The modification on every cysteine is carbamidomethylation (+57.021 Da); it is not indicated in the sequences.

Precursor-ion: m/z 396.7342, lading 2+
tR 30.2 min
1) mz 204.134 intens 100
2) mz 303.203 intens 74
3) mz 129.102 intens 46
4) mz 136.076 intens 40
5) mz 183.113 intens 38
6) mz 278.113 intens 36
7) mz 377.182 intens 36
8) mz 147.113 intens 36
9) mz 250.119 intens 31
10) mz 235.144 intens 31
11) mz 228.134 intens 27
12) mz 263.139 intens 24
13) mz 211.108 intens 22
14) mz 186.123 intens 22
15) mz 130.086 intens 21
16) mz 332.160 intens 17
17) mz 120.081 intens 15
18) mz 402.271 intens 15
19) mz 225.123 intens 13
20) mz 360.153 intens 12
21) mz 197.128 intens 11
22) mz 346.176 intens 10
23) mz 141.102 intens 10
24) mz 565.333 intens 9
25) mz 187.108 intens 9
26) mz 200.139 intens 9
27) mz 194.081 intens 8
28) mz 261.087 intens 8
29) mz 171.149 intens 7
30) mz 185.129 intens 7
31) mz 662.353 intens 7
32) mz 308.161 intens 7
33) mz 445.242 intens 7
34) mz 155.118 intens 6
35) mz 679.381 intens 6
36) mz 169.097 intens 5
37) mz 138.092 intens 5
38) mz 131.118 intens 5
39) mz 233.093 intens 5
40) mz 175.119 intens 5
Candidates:
  LNYVVGK, firm
Molecular formula: C37H61N9O10 | Mass error: -0.4 ppm | Matched intensity: 75% | Precursor neutral mass: 791.454 Da | Order not fixed by the main ion series: none
Interpreted peaks: y1-H2O 129.102, y1-NH3 130.086, imm. Y 136.076, y1 147.113, y2-H2O 186.123, y2-NH3 187.108, a2 200.139, y2 204.134, b2-NH3 211.108, b2 228.134, YV-CO internal 235.144, NY-CO internal 250.119, YV internal 263.139, NY internal 278.113, y3 303.203, NYV internal 377.182, y4 402.271, y5 565.333, y6-NH3 662.353, y6 679.381

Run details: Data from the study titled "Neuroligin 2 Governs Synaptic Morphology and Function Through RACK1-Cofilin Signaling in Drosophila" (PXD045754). Origin (species): Drosophila melanogaster. The study asks how Drosophila Neuroligin 2 (DNlg2) controls F-actin assembly at the neuromuscular junction. Mass spectrometry was used to find DNlg2-interacting proteins. One experiment used GFP-Trap pull-down of EGFP-tagged DNlg2 against a GFP-only control. The other used GST pull-downs of the extracellular and intracellular DNlg2 fragments incubated with adult fly head lysate. Conditions of this sample: extract: affinity pull-down. Digestion: trypsin. Spectra were recorded on Q Exactive using HCD fragmentation.